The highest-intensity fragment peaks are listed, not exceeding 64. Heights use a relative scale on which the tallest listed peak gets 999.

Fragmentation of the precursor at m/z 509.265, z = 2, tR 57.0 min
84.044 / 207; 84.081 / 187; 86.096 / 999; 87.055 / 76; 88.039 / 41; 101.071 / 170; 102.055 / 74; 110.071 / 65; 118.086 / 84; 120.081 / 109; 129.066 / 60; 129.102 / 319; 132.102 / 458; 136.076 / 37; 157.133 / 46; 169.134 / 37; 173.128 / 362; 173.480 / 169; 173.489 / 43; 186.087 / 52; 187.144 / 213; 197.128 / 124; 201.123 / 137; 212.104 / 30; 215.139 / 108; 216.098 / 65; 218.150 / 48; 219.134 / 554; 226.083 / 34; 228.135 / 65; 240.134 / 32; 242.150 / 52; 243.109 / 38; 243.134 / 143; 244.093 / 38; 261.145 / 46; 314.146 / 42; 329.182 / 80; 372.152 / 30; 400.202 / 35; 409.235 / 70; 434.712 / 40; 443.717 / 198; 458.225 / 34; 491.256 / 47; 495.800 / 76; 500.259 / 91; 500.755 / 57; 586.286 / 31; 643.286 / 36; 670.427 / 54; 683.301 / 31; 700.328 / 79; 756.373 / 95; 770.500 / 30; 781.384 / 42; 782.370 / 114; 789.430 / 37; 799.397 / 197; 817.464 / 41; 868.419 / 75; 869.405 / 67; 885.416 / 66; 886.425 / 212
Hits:
1. TLNEQNVSL (99%)
Modified residues: none
Elemental formula: C42H72N12O17
Share of listed intensity explained: 61%
Bonds covered: 7 of 8
Species: Homo sapiens
Precursor neutral mass: 1016.515 Da
Residues whose order the peaks leave open: T1-L2
Fragment ions:
84.044 / 207 = E-H2O immonium; 84.081 / 187 = unassigned; 86.096 / 999 = L/I immonium; 87.055 / 76 = N immonium; 88.039 / 41 = unassigned; 101.071 / 170 = Q immonium; 102.055 / 74 = E immonium; 110.071 / 65 = unassigned; 118.086 / 84 = unassigned; 120.081 / 109 = unassigned; 129.066 / 60 = unassigned; 129.102 / 319 = unassigned; 132.102 / 458 = y1; 136.076 / 37 = unassigned; 157.133 / 46 = unassigned; 169.134 / 37 = unassigned; 173.128 / 362 = unassigned; 173.480 / 169 = unassigned; 173.489 / 43 = unassigned; 186.087 / 52 = unassigned; 187.144 / 213 = a2; 197.128 / 124 = b2-H2O; 201.123 / 137 = y2-H2O; 212.104 / 30 = unassigned; 215.139 / 108 = b2; 216.098 / 65 = int NE-CO; 218.150 / 48 = unassigned; 219.134 / 554 = y2; 226.083 / 34 = int NE-H2O; 228.135 / 65 = int LN; 240.134 / 32 = unassigned; 242.150 / 52 = unassigned; 243.109 / 38 = int QN; 243.134 / 143 = unassigned; 244.093 / 38 = int NE; 261.145 / 46 = unassigned; 314.146 / 42 = unassigned; 329.182 / 80 = b3; 372.152 / 30 = int NEQ; 400.202 / 35 = unassigned; 409.235 / 70 = unassigned; 434.712 / 40 = unassigned; 443.717 / 198 = unassigned; 458.225 / 34 = b4; 491.256 / 47 = unassigned; 495.800 / 76 = unassigned; 500.259 / 91 = parent-H2O^2; 500.755 / 57 = parent-NH3^2; 586.286 / 31 = b5; 643.286 / 36 = unassigned; 670.427 / 54 = unassigned; 683.301 / 31 = b6-NH3; 700.328 / 79 = b6; 756.373 / 95 = unassigned; 770.500 / 30 = unassigned; 781.384 / 42 = b7-H2O; 782.370 / 114 = b7-NH3; 789.430 / 37 = unassigned; 799.397 / 197 = b7; 817.464 / 41 = unassigned; 868.419 / 75 = b8-H2O; 869.405 / 67 = b8-NH3; 885.416 / 66 = unassigned; 886.425 / 212 = b8

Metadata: Sampled organism(s): Homo sapiens. Sample details: run type: fraction series; strain: SK-N-MC expressing HLA-A*02:01; material: cells; health: Ewing sarcoma; treatment: interferon gamma; dose: 100 IU/mL; time: 24 h; extract: HLA class I peptides (bb7.2 immunoprecipitation); fraction: 5. The peptides were measured without protease digestion. The instrument in this experiment was Orbitrap Fusion; ions were fragmented by HCD.